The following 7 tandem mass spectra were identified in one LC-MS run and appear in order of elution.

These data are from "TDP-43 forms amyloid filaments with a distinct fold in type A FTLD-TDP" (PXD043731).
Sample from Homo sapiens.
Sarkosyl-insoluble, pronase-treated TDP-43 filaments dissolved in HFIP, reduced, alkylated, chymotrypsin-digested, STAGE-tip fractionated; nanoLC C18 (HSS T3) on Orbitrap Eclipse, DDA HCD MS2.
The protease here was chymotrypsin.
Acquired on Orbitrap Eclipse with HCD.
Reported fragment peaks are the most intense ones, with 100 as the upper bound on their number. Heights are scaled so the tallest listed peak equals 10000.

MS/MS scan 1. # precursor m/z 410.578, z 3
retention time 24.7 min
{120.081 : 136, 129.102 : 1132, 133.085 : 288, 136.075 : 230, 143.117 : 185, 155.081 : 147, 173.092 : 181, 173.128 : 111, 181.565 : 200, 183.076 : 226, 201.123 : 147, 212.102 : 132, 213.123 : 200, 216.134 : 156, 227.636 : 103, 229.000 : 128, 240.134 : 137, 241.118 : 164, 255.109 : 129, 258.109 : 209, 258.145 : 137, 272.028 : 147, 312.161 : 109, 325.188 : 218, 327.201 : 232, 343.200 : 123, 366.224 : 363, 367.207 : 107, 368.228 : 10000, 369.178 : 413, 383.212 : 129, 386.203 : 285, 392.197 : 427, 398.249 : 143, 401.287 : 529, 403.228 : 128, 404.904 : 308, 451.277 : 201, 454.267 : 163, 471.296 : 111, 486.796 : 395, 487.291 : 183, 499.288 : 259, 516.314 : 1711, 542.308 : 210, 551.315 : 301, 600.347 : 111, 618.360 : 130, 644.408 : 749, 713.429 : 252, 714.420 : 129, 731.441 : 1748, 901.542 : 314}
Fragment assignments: y_3 at 401.287 | y_4 at 516.314 | y_5 at 644.408 | y_6 at 731.441 | y_6^2 at 366.224 | y_8 at 901.542 | y_8^2 at 451.277 | y_9^2 at 486.796 | y_10^2 at 551.315 | b_2 at 258.145 | b_4 at 386.203 | b_5 at 499.288 | b_7 at 714.420 | y_6-H2O at 713.429 | y_10-H2O^2 at 542.308 | b_2-H2O at 240.134 | b_2-NH3 at 241.118 | b_4-NH3 at 369.178 | a_5 at 471.296 | parent-NH3^3 at 404.904 | EAG internal at 258.109
Candidates: {"KEAGISKDRIL": 0.99}
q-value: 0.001
Organism: Homo sapiens

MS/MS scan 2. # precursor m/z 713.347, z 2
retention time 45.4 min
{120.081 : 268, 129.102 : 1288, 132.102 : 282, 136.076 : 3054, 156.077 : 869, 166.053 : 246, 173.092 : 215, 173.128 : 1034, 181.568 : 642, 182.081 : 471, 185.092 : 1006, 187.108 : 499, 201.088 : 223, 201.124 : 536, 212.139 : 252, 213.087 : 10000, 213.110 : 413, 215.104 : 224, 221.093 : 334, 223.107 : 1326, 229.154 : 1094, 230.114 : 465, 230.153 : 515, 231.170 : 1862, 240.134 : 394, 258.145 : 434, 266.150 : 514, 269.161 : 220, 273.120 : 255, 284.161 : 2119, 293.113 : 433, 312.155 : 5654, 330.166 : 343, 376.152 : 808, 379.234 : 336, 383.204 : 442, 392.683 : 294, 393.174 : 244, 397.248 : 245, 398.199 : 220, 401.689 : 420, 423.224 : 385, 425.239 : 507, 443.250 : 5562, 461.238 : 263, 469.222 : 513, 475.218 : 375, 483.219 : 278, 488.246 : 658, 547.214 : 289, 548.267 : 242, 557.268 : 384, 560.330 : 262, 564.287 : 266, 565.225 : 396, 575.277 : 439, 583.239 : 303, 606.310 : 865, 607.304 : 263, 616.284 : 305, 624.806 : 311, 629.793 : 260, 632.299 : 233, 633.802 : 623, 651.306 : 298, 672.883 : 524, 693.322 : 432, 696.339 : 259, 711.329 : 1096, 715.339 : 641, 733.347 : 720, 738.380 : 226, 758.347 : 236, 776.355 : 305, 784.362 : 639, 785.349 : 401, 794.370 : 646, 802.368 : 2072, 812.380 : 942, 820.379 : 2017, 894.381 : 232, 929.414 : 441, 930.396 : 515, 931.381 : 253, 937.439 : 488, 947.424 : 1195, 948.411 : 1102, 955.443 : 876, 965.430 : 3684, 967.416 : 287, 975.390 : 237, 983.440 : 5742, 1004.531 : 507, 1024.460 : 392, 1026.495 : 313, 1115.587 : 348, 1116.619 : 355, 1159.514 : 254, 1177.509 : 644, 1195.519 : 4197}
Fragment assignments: y_1 at 132.102 | y_2 at 231.170 | y_4 at 443.250 | y_5 at 606.310 | b_3 at 273.120 | b_5 at 488.246 | b_6 at 575.277 | b_7 at 632.299 | b_8 at 733.347 | b_9 at 820.379 | b_10 at 983.440 | b_12 at 1195.519 | y_4-H2O at 425.239 | b_4-H2O at 383.204 | b_6-H2O at 557.268 | b_8-H2O at 715.339 | b_9-H2O at 802.368 | b_9-H2O^2 at 401.689 | b_10-H2O at 965.430 | b_10-H2O^2 at 483.219 | b_12-H2O at 1177.509 | a_10 at 955.443 | PDV internal at 312.155 | YPD internal at 376.152 | YPDV internal at 475.218 | Imm-Y at 136.076
Candidates: {"GNTKSSGTSYPDVL": 0.99}
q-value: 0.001
Organism: Bos taurus

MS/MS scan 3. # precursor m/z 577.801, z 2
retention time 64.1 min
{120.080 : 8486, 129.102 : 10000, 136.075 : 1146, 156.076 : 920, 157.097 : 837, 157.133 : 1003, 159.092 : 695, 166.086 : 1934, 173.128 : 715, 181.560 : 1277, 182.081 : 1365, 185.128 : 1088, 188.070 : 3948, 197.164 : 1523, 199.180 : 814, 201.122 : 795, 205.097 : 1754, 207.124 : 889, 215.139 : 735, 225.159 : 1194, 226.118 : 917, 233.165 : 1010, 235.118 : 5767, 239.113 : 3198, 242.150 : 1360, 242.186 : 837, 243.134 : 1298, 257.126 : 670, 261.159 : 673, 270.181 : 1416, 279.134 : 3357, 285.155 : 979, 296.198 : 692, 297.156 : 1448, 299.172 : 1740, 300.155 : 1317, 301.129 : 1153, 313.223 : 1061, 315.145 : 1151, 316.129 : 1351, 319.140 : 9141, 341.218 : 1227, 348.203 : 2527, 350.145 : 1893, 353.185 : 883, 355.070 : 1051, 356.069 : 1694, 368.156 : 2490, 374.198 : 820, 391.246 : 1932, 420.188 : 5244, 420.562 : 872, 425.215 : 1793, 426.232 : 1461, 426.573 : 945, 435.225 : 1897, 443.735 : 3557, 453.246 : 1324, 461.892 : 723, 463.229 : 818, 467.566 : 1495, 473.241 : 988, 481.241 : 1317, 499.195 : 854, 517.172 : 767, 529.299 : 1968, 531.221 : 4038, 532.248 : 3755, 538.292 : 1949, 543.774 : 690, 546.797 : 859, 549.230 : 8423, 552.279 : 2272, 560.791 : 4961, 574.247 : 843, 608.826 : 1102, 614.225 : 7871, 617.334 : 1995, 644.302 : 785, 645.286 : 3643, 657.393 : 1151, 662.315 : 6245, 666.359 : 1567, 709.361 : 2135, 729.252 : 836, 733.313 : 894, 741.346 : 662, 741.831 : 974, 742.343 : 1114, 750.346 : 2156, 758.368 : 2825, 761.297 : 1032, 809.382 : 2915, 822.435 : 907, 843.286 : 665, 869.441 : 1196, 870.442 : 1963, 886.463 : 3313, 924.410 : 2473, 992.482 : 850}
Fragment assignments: y_1 at 205.097 | y_7 at 870.442 | b_2 at 157.097 | b_3 at 285.155 | b_5 at 453.246 | b_7 at 709.361 | y_2-H2O at 315.145 | y_2-NH3 at 316.129 | a_2 at 129.102 | Imm-W at 159.092
Candidates: {"GVQPAQQLQW": 0.90}
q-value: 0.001
Organism: Homo sapiens

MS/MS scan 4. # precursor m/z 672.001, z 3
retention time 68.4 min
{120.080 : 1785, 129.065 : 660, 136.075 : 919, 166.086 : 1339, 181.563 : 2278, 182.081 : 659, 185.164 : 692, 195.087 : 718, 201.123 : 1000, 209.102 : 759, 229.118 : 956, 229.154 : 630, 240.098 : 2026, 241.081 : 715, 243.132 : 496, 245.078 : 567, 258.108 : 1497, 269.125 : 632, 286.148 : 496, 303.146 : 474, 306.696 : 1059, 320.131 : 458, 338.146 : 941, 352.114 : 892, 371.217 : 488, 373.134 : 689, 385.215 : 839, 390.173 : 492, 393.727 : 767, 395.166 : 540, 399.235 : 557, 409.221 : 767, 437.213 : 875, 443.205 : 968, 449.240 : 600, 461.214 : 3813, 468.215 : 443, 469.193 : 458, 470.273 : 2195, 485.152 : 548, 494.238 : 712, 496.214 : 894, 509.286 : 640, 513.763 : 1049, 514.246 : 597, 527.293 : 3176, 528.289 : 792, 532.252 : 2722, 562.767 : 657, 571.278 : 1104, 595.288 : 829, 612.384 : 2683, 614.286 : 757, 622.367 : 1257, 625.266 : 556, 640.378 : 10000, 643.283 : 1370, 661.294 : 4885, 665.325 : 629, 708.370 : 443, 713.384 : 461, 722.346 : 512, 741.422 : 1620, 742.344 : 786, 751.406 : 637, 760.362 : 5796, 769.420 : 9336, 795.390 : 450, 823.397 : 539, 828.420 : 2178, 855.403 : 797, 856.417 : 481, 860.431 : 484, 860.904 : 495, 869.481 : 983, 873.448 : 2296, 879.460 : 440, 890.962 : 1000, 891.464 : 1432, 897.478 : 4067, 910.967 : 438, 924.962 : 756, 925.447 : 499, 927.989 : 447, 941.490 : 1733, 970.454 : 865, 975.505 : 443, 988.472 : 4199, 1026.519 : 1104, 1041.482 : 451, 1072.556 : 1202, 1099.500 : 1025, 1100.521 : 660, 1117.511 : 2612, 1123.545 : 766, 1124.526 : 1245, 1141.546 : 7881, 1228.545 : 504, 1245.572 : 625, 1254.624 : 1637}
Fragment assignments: y_1 at 166.086 | y_4 at 461.214 | y_5 at 532.252 | y_6 at 661.294 | y_7 at 760.362 | y_8 at 873.448 | y_9 at 988.472 | y_10 at 1117.511 | y_11 at 1245.572 | b_2 at 286.148 | b_3 at 399.235 | b_4 at 470.273 | b_5 at 527.293 | b_6 at 640.378 | b_7 at 769.420 | b_7^2 at 385.215 | b_8 at 897.478 | b_8^2 at 449.240 | b_9 at 1026.519 | b_9^2 at 513.763 | b_10 at 1141.546 | b_10^2 at 571.278 | b_11 at 1254.624 | b_17^2 at 924.962 | y_4-H2O at 443.205 | y_5-H2O at 514.246 | y_6-H2O at 643.283 | y_7-H2O at 742.344 | y_9-H2O at 970.454 | y_10-H2O at 1099.500 | y_11-NH3 at 1228.545 | y_11-H2O^2 at 614.286 | y_16-NH3^2 at 856.417 | b_2-NH3 at 269.125 | b_5-H2O at 509.286 | b_6-H2O at 622.367 | b_7-H2O at 751.406 | b_8-H2O at 879.460 | b_10-H2O at 1123.545 | b_10-NH3 at 1124.526 | b_10-NH3^2 at 562.767 | a_6 at 612.384 | a_7 at 741.422 | a_8 at 869.481 | AG internal at 129.065 | HG internal at 195.087 | DL-CO internal at 201.123 | AH internal at 209.102 | DL internal at 229.118 | EQ-H2O internal at 240.098 | LE internal at 243.132 | ED internal at 245.078 | EQ internal at 258.108 | EAH internal at 338.146 | QED internal at 373.134 | EAHG internal at 395.166 | VEAH internal at 437.213 | Imm-F at 120.080
Candidates: {"ERIAGLEQEDLVEAHGTF": 0.99}
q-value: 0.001
Organism: Homo sapiens

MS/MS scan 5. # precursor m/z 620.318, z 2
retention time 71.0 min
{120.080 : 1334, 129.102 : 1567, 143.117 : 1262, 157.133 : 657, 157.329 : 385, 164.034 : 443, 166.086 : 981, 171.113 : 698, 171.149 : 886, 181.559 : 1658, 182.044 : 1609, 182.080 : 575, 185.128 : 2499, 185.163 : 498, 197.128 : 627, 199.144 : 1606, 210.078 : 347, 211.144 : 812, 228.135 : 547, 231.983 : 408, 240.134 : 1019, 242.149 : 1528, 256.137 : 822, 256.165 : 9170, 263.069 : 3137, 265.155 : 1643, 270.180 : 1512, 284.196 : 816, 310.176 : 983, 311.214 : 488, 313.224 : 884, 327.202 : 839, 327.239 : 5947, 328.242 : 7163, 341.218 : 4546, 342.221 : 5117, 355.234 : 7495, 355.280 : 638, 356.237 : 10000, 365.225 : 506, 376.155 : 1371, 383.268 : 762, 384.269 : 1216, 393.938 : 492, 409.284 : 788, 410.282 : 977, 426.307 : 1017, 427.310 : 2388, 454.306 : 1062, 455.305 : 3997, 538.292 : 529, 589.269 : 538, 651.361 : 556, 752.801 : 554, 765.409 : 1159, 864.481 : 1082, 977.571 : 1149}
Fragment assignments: y_1 at 182.080 | y_2 at 310.176 | y_4 at 538.292 | y_5 at 651.361 | y_6 at 765.409 | y_7 at 864.481 | y_8 at 977.571 | b_2 at 263.069 | b_3 at 376.155 | b_5 at 589.269
Candidates: {"DM[Oxidation]LVNIVEKY": 0.90}
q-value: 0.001
Organism: Homo sapiens

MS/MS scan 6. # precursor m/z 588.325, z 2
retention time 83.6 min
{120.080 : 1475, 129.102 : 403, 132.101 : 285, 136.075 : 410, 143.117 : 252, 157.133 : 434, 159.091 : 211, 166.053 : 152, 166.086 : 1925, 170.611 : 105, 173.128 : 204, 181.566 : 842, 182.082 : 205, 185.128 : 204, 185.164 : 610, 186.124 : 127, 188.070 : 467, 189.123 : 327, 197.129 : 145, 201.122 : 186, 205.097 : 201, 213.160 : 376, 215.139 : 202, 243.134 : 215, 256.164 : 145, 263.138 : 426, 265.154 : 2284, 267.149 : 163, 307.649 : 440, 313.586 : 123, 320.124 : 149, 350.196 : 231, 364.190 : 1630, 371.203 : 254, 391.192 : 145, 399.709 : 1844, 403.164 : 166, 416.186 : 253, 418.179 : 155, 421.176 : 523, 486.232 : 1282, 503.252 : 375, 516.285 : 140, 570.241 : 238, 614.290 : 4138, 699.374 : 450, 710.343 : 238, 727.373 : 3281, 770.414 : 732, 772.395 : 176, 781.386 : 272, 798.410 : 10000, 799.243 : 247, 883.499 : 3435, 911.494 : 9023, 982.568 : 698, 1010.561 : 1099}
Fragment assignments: y_1 at 166.086 | y_2 at 265.154 | b_3 at 371.203 | b_4 at 486.232 | b_5 at 614.290 | b_5^2 at 307.649 | b_6 at 727.373 | b_6^2 at 364.190 | b_7 at 798.410 | b_7^2 at 399.709 | b_8 at 911.494 | b_9 at 1010.561 | b_6-NH3 at 710.343 | b_7-NH3 at 781.386 | b_7-NH3^2 at 391.192 | a_6 at 699.374 | a_7 at 770.414 | a_8 at 883.499 | a_9 at 982.568 | IA-CO internal at 157.133 | IA internal at 185.128 | IV-CO internal at 185.164 | IV internal at 213.160 | Imm-F at 120.080
Candidates: {"RVDDQIAIVF": 0.99}
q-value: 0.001
Organism: Homo sapiens

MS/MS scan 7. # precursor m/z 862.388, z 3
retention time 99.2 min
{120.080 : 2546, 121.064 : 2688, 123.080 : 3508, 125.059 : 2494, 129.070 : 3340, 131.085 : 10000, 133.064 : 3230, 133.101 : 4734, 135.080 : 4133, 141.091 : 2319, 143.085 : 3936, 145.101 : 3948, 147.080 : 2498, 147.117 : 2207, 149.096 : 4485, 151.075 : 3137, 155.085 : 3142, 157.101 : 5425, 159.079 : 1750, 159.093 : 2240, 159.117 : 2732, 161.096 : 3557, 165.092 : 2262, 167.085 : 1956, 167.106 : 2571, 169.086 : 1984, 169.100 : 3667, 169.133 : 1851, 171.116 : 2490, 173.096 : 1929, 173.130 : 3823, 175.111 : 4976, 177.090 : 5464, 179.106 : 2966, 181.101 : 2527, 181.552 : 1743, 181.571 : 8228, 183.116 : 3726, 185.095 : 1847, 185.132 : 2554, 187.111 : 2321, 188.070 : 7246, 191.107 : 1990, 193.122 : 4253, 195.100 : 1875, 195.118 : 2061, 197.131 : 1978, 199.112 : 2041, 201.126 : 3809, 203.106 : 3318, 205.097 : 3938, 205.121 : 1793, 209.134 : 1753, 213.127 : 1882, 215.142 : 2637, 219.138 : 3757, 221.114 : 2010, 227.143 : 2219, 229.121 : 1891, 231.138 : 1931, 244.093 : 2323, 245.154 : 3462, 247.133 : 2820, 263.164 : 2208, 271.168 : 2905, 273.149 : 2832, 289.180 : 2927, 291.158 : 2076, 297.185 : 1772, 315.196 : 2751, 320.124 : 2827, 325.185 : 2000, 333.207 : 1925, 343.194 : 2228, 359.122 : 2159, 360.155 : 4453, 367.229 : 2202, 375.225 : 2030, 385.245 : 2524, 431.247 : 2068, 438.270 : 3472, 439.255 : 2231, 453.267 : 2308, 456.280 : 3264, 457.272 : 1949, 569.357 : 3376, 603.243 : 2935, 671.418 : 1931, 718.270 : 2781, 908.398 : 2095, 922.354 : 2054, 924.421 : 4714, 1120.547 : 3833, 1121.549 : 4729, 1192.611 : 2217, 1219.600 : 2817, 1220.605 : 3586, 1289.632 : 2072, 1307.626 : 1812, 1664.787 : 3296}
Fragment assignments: y_1 at 205.097 | y_2 at 320.124 | y_7 at 922.354 | b_2 at 244.093 | b_7 at 924.421 | b_9 at 1120.547 | b_10 at 1219.600 | Imm-F at 120.080 | Imm-W at 159.093 | b_9 13C at 1121.549 | b_10 13C at 1220.605
Candidates: {"QDFVRDYPVVSIEDPFDQDDW": 0.90}
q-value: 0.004
Organism: Homo sapiens